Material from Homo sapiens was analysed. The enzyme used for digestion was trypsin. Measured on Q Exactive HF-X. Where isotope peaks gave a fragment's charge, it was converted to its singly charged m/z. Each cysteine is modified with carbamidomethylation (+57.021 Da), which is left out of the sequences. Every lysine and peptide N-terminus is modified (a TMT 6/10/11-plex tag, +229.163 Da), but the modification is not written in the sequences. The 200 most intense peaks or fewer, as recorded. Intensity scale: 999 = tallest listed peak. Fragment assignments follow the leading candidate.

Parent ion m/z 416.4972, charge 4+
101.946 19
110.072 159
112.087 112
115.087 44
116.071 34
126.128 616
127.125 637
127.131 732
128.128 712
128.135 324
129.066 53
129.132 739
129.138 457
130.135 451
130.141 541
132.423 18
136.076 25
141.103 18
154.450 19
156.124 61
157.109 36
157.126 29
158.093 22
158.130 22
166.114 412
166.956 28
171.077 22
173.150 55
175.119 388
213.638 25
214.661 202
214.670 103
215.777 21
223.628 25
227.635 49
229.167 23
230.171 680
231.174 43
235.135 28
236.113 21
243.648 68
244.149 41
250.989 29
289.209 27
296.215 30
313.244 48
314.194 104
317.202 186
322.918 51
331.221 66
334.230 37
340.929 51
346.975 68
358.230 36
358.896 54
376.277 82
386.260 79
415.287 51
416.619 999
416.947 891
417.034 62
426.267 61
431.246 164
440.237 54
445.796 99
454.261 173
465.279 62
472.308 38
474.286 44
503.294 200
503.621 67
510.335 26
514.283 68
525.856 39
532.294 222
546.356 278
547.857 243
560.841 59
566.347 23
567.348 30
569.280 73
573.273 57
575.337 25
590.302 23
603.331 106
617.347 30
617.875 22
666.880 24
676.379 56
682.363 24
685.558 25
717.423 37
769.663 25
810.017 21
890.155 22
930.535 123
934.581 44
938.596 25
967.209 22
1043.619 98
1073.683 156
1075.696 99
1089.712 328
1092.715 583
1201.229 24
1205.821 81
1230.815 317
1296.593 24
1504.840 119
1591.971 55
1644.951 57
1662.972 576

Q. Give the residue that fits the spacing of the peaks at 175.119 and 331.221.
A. Taking the difference yields 156.102, in agreement with arginine (R), residue mass 156.101.

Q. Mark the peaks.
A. 175.119 y1 +R, 331.221 y2 +R, 166.114 y2 2+, 223.628 y3 2+ +D, 590.302 y5 +GS, 474.286 y6 2+ +K, 566.347 y8 2+ +AI, 317.202 b1 +S, 431.246 b2 +N, 532.294 b3 +T, 603.331 b4 +A, 1073.683 b6 +IK, 666.880 b9 2+ +GSD, 157.109 y1-H2O, 158.093 y1-NH3, 314.194 y2-NH3, 573.273 y5-NH3, 930.535 y6-NH3, 465.279 y6-H2O 2+, 1043.619 y7-NH3, 514.283 b3-H2O, 289.209 a1, 575.337 a4, 1662.972 p, 617.347 internal KGSD, 112.087 imm(R-NH3), 230.171 tag ion, 126.128 reporter, 127.125 reporter, 127.131 reporter, 128.128 reporter, 128.135 reporter, 129.132 reporter, 129.138 reporter, 130.135 reporter, 130.141 reporter, 231.174 tag ion isotope

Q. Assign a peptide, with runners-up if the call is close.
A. SNTAIKGSDRR
Reliability: very strong

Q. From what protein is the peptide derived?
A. Eukaryotic translation initiation factor 2D (EIF2D, P41214), residues 10 to 20.

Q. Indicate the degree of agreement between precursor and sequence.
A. Calculated m/z 416.4967 implies an error of +1.1 ppm.